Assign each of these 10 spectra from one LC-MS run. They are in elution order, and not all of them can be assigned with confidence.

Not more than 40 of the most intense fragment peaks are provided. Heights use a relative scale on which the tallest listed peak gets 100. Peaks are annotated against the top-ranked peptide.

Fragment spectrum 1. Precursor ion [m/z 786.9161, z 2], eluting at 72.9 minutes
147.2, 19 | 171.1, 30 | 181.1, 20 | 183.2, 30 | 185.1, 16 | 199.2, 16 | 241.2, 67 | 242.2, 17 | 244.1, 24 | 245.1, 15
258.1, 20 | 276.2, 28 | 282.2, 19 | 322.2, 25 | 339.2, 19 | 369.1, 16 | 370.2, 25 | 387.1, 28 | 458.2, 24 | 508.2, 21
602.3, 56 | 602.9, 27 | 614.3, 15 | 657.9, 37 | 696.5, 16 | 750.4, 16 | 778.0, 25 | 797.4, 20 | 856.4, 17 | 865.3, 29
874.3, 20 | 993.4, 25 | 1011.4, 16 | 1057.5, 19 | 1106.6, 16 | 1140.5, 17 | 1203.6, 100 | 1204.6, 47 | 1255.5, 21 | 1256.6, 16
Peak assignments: 147.2 (y(1) +K) | 276.2 (y(2) +E) | 508.2 (y(4) +TM) | 750.4 (y(6) +IE) | 865.3 (y(7) +D) | 993.4 (y(8) +K) | 1106.6 (y(9) +L) | 1203.6 (y(10) +P) | 602.3 (y(10)^2) | 241.2 (b(2) +[Formyl]-IV) | 370.2 (b(3) +E) | 258.1 (y(2)-H2O) | 657.9 (y(11)-H2O^2) | 778.0 (parent-H2O^2) | 1204.6 (y(10)+i)
Matches:
#1 [Formyl]-IVEPLKDIETMEK | likely

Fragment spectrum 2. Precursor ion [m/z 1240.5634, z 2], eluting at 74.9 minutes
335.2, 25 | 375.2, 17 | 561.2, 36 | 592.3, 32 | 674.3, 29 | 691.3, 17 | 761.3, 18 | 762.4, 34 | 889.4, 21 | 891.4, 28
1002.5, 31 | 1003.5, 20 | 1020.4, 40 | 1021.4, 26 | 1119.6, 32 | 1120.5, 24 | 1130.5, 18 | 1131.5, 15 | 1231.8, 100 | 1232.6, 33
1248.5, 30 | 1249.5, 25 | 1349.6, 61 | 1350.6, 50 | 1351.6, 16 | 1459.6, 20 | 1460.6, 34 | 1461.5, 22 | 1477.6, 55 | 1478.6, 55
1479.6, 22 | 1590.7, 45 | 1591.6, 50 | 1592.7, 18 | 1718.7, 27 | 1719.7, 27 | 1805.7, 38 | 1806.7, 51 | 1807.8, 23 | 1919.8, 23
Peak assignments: 335.2 (y(2) +C[Carbamidomethyl]R) | 592.3 (y(4) +QE) | 691.3 (y(5) +V) | 762.4 (y(6) +A) | 891.4 (y(7) +E) | 1020.4 (y(8) +E) | 1119.6 (y(9) +V) | 1248.5 (y(10) +E) | 1349.6 (y(11) +T) | 1478.6 (y(12) +Q[Deamidated]) | 1591.6 (y(13) +L) | 1806.7 (y(15) +SQ) | 1919.8 (y(16) +L) | 375.2 (b(3) +KMD) | 561.2 (b(5) +AD) | 674.3 (b(6) +L) | 761.3 (b(7) +S) | 889.4 (b(8) +Q) | 1002.5 (b(9) +L) | 1131.5 (b(10) +Q[Deamidated]) | 1460.6 (b(13) +TEV) | 1718.7 (b(15) +EE) | 1231.8 (parent-H2O^2) | 1003.5 (b(9)+i) | 1021.4 (y(8)+i) | 1120.5 (y(9)+i) | 1249.5 (y(10)+i) | 1350.6 (y(11)+i) | 1461.5 (b(13)+i) | 1479.6 (y(12)+i) | 1592.7 (y(13)+i) | 1807.8 (y(15)+i)
Matches:
#1 KMDADLSQLQ[Deamidated]TEVEEAVQEC[Carbamidomethyl]R | likely
#2 KMDADLSQ[Deamidated]LQTEVEEAVQEC[Carbamidomethyl]R | long shot

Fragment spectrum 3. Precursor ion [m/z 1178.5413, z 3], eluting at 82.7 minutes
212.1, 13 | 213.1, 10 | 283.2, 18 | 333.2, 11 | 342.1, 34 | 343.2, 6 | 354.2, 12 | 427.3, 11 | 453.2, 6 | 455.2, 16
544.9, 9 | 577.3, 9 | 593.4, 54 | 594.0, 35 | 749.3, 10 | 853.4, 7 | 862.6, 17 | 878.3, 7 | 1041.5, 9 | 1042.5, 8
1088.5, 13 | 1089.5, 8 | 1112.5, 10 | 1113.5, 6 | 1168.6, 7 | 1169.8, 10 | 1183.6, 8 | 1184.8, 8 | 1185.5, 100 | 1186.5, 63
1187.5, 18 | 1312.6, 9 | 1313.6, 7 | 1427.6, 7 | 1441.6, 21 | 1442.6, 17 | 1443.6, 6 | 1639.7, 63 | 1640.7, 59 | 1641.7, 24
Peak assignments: 333.2 (y(3) +ASR) | 577.3 (y(5) +ED) | 749.3 (y(7) +GD) | 878.3 (y(8) +E) | 1088.5 (y(10) +PL) | 544.9 (y(10)^2) | 1185.5 (y(11) +P) | 593.4 (y(11)^2) | 1427.6 (y(13) +EI) | 1639.7 (y(15) +PD) | 1041.5 (b(10)) | 1112.5 (b(11) +A) | 1183.6 (b(12) +A) | 1312.6 (b(13) +E) | 1441.6 (b(14) +E) | 1168.6 (y(11)-NH3) | 1089.5 (y(10)+i) | 1113.5 (b(11)+i) | 1186.5 (y(11)+i) | 1313.6 (b(13)+i) | 1442.6 (b(14)+i) | 1640.7 (y(15)+i)
Matches:
#1 LGLGIDEDEVAAEEPN[Deamidated]AAVPDEIPPLEGDEDASR | long shot

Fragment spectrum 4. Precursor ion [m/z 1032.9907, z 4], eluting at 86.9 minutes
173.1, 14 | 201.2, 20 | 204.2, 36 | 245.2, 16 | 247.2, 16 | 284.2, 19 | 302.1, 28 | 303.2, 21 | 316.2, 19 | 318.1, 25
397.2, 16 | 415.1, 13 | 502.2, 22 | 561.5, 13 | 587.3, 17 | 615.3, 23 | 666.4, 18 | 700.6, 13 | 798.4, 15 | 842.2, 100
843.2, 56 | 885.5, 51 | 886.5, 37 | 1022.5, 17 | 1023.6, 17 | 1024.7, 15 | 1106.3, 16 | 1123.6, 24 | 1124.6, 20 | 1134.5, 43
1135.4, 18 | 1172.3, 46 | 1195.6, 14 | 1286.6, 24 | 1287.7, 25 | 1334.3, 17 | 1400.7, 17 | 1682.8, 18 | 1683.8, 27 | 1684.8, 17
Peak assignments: 204.2 (y(2) +GK) | 303.2 (y(3) +V) | 245.2 (y(4)^2 +W) | 885.5 (y(8)) | 1022.5 (y(9) +H) | 1123.6 (y(10) +T) | 1286.6 (y(11) +Y) | 700.6 (y(12)^2 +I) | 1682.8 (y(15) +PSV) | 842.2 (y(15)^2) | 1195.6 (y(21)^2) | 1134.5 (y(32)^3) | 1172.3 (y(33)^3 +I) | 201.2 (b(2) +AE) | 316.2 (b(3) +D) | 502.2 (b(5) +EG) | 615.3 (b(6) +I) | 173.1 (a(2)) | 587.3 (a(6)) | 886.5 (y(8)+i) | 1124.6 (y(10)+i)
Matches:
#1 AEDEGIICVEGMAGGAVHIDYNCVPSVIYTHPEVAWVGK | very likely
Mods: none
Formula: C183H278N46O57S3
Error: -2.3 ppm
Residues the ladder does not order: A1-E2, E4-G5, C8-H18, I19-V24, P25-V27, P32-A35, G38-K39

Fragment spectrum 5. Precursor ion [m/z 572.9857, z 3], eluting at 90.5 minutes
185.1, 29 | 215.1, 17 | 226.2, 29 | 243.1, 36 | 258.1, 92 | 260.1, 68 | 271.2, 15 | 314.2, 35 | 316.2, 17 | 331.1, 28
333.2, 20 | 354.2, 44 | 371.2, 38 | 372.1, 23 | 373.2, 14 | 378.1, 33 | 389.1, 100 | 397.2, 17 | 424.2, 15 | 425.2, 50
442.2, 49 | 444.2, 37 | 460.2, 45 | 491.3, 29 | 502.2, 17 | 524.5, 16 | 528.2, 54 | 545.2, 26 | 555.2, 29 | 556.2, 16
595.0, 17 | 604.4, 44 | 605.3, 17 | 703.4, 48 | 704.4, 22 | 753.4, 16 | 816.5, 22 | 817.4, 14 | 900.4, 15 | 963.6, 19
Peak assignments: 378.1 (y(4)) | 491.3 (y(5) +I) | 604.4 (y(6) +L) | 703.4 (y(7) +V) | 816.5 (y(8) +L) | 963.6 (y(9) +F) | 595.0 (y(11)^2 +PQ) | 243.1 (b(2) +IE) | 528.2 (b(5) +EGV) | 753.4 (b(7) +PQ) | 900.4 (b(8) +F) | 215.1 (a(2)) | 605.3 (y(6)+i) | 704.4 (y(7)+i) | 817.4 (y(8)+i)
Matches:
#1 IEEGVPQFLVLISSGK isolated at M+1 | likely
#2 IEEGVPQ[Deamidated]FLVLISSGK | long shot

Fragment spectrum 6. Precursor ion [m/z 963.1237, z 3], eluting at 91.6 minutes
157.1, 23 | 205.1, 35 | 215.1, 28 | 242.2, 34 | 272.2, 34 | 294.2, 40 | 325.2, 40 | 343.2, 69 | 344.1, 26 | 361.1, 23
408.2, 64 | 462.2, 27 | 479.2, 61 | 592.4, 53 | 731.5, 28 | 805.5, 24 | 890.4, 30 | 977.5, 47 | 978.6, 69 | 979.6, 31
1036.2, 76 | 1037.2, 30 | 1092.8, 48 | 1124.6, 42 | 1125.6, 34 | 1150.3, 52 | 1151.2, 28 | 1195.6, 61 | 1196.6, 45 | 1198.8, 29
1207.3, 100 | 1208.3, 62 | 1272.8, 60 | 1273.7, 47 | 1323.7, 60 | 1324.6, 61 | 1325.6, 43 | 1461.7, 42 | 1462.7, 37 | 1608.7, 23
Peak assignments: 294.2 (y(2) +FK) | 408.2 (y(3) +N) | 479.2 (y(4) +A) | 592.4 (y(5) +L) | 890.4 (y(8) +GQI) | 977.5 (y(9) +S) | 1124.6 (y(10) +F) | 1195.6 (y(11) +A) | 1324.6 (y(12) +E) | 1461.7 (y(13) +H) | 731.5 (y(13)^2) | 1608.7 (y(14) +F) | 978.6 (y(17)^2 +AFE) | 1036.2 (y(18)^2 +D) | 1092.8 (y(19)^2 +I) | 1150.3 (y(20)^2 +D) | 1207.3 (y(21)^2 +N[Deamidated]) | 1323.7 (y(23)^2 +TM) | 242.2 (b(3) +AGL) | 343.2 (b(4) +T) | 462.2 (y(4)-NH3) | 1198.8 (y(21)-H2O^2) | 325.2 (b(4)-H2O) | 1125.6 (y(10)+i) | 1196.6 (y(11)+i) | 1325.6 (y(12)+i) | 1462.7 (y(13)+i)
Matches:
#1 AGLTMN[Deamidated]DIDAFEFHEAFSGQILANFK | likely

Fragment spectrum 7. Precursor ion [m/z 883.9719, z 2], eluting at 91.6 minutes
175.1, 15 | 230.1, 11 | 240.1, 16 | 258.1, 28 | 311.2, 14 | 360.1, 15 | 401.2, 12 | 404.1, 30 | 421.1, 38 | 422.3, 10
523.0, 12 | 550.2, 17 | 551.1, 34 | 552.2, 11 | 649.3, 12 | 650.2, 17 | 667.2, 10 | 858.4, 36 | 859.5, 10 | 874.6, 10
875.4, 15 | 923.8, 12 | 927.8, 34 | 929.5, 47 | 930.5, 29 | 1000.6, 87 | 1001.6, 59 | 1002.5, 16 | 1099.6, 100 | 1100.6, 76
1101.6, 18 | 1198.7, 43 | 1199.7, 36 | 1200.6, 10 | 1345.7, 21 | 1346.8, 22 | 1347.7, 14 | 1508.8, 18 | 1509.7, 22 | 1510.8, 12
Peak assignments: 175.1 (y(1) +R) | 401.2 (y(3) +II) | 858.4 (y(7)) | 929.5 (y(8) +A) | 1000.6 (y(9) +A) | 1099.6 (y(10) +V) | 1198.7 (y(11) +V) | 1345.7 (y(12) +F) | 1508.8 (y(13) +Y) | 258.1 (b(2) +QE) | 421.1 (b(3) +Y) | 667.2 (b(5) +FV) | 240.1 (b(2)-H2O) | 404.1 (b(3)-NH3) | 550.2 (b(4)-H2O) | 551.1 (b(4)-NH3) | 649.3 (b(5)-H2O) | 650.2 (b(5)-NH3) | 230.1 (a(2)) | 874.6 (parent-H2O^2) | 875.4 (parent-NH3^2) | 422.3 (b(3)+i) | 552.2 (b(4)-NH3+i) | 859.5 (y(7)+i) | 930.5 (y(8)+i) | 1001.6 (y(9)+i) | 1100.6 (y(10)+i) | 1199.7 (y(11)+i)
Matches:
#1 QEYFVVAATLQDIIR isolated at M+1 | toss-up
#2 QEYFVVAATLQ[Deamidated]DIIR | long shot

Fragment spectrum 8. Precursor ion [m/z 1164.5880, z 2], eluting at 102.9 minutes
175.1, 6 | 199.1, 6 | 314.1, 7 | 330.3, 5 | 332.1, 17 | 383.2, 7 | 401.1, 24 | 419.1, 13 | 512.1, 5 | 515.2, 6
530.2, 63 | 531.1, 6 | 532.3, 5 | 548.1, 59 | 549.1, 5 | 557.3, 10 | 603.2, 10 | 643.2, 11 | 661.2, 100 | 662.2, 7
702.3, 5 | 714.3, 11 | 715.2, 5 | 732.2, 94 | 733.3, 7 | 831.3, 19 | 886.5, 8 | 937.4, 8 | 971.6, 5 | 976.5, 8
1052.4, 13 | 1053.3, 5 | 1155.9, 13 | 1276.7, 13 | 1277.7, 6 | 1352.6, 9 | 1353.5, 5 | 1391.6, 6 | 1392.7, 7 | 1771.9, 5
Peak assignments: 175.1 (y(1) +R) | 530.2 (y(4) +ILE) | 976.5 (y(8)) | 1276.7 (y(12)) | 1391.6 (y(13) +D) | 1771.9 (y(17)) | 886.5 (y(17)^2) | 401.1 (b(3) +[Formyl]-VSW) | 557.3 (b(4) +R) | 937.4 (b(8)) | 1052.4 (b(9) +D) | 1352.6 (b(13)) | 383.2 (b(3)-H2O) | 531.1 (y(4)+i) | 1053.3 (b(9)+i) | 1277.7 (y(12)+i) | 1353.5 (b(13)+i)
Matches:
#1 [Formyl]-VSWRPPADDGGADILGYILER | long shot

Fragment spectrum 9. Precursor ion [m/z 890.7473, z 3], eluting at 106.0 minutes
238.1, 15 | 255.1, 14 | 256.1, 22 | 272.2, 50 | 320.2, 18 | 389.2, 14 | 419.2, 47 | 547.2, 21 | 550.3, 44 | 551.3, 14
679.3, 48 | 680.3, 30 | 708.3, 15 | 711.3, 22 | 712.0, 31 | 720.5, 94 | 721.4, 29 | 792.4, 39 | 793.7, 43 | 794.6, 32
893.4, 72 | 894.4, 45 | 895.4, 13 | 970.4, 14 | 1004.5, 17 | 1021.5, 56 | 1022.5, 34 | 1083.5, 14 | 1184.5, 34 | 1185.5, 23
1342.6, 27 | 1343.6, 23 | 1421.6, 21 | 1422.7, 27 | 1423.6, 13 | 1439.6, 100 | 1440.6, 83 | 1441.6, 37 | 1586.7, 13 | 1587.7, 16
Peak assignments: 272.2 (y(2) +PR) | 419.2 (y(3) +F) | 550.3 (y(4) +M) | 679.3 (y(5) +E) | 792.4 (y(6) +L) | 893.4 (y(7) +T) | 1021.5 (y(8) +Q) | 1184.5 (y(9) +Y) | 1342.6 (y(11) +GT) | 1439.6 (y(12) +P) | 720.5 (y(12)^2) | 1586.7 (y(13) +F) | 793.7 (y(13)^2) | 320.2 (b(3) +GVY) | 708.3 (b(7)) | 970.4 (b(9) +FD) | 1083.5 (b(10) +I) | 255.1 (y(2)-NH3) | 1004.5 (y(8)-NH3) | 1422.7 (y(12)-NH3) | 711.3 (y(12)-H2O^2) | 389.2 (b(4)-H2O) | 551.3 (y(4)+i) | 894.4 (y(7)+i) | 1022.5 (y(8)+i) | 1185.5 (y(9)+i) | 1343.6 (y(11)+i) | 1423.6 (y(12)-NH3+i) | 1440.6 (y(12)+i)
Matches:
#1 GVYSSDVFDIFPGTYQTLEMFPR isolated at M+1 | toss-up
#2 GVYSSDVFDIFPGTYQ[Deamidated]TLEMFPR | long shot

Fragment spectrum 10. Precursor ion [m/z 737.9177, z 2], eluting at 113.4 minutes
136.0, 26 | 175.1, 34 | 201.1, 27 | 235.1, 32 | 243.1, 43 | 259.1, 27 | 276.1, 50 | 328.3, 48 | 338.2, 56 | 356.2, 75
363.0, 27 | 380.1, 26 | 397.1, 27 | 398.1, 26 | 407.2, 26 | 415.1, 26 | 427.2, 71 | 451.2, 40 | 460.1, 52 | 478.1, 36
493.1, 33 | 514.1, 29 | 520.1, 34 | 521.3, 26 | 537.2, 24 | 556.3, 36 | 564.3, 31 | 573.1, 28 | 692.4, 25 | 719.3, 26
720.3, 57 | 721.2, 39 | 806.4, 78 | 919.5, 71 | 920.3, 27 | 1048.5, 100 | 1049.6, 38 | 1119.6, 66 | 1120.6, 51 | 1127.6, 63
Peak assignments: 175.1 (y(1) +R) | 338.2 (y(2) +Y) | 451.2 (y(3) +L) | 564.3 (y(4) +I) | 692.4 (y(5) +Q) | 806.4 (y(6) +N) | 919.5 (y(7) +L) | 1048.5 (y(8) +E) | 1119.6 (y(9) +A) | 243.1 (b(2) +[Formyl]-LT) | 356.2 (b(3) +L) | 427.2 (b(4) +A) | 556.3 (b(5) +E) | 328.3 (a(3)) | 136.0 (imm. Y) | 1049.6 (y(8)+i) | 1120.6 (y(9)+i)
Matches:
#1 [Formyl]-LTLAELNQILYR | very likely
Mods: formylation on the N-terminus
Formula: C67H111N17O20
Error: +1.2 ppm
Residues the ladder does not order: L1-T2

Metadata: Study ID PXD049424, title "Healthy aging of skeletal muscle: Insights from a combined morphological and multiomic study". The material is from Homo sapiens. Label-free proteomic profiling of healthy human skeletal muscle biopsies from two groups, to describe molecular differences in muscle under physiological conditions. The proteomes of the two groups were compared as part of a combined morphological, transcriptomic and proteomic study. Recorded for this sample: material: skeletal muscle biopsy; clinical group: healthy (no neuromuscular disorder); extract: whole tissue protein lysate, tryptic digest. Proteolytic enzyme: trypsin. Instrument: Orbitrap Fusion Lumos, HCD. Expect fragment mass errors of up to 0.5 m/z.